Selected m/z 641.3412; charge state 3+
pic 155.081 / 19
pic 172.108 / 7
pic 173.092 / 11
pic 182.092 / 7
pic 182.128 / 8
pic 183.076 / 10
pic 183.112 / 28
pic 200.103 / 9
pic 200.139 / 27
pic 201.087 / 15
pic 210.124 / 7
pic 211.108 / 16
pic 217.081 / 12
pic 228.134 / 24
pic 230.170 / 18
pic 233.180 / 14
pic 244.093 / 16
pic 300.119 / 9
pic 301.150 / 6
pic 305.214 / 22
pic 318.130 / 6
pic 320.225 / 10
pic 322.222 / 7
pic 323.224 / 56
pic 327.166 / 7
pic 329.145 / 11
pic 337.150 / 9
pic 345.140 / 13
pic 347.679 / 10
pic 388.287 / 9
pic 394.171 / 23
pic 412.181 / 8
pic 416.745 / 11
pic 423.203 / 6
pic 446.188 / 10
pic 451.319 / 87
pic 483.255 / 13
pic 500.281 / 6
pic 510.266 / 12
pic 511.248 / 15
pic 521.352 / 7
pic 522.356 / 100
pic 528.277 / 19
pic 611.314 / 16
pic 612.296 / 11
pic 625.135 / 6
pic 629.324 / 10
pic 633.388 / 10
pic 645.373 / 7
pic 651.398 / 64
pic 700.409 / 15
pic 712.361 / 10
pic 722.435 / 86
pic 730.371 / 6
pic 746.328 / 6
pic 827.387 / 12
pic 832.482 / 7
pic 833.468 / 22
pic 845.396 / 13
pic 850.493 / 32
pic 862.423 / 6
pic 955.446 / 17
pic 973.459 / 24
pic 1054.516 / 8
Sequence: QVGSGVTTDQVQAEAK[TMTpro]
Confidence in the match: very strong
Modified residues: a TMTpro tag on K16
Elemental formula: C74[13C]7H137N21[15N]2O30
Mass error: -3.1 ppm
Bonds covered: 11 of 15
Annotation:
y1 +K[TMTpro] 451.319
y2 +A 522.356
y3 +E 651.398
y4 +A 722.435
y5 +Q 850.493
b2 +QV 228.134
b6 528.277
b7 +T 629.324
b8 +T 730.371
b9 +D 845.396
b10 +Q 973.459
y3-H2O 633.388
y5-H2O 832.482
y5-NH3 833.468
y5-H2O 2+ 416.745
b2-H2O 210.124
b2-NH3 211.108
b5-NH3 412.181
b6-H2O 510.266
b6-NH3 511.248
b7-H2O 611.314
b7-NH3 612.296
b8-H2O 712.361
b9-H2O 827.387
b10-H2O 955.446
b11-H2O 1054.516
a2 200.139
a6 500.281
int(QA-CO) 172.108
int(AE-CO) 173.092
int(AE-H2O) 183.076
int(QA) 200.103
int(AE) 201.087
int(TD) 217.081
int(DQ) 244.093
int(TTD-H2O) 300.119
int(VGSG) 301.150
int(TTD) 318.130
int(QAE) 329.145
int(TDQ) 345.140
int(TTDQ) 446.188
cleaved tag 305.214

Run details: The sample originates from Homo sapiens. The digesting enzyme was trypsin. Mass spectrometer Orbitrap Exploris 480, fragmentation HCD.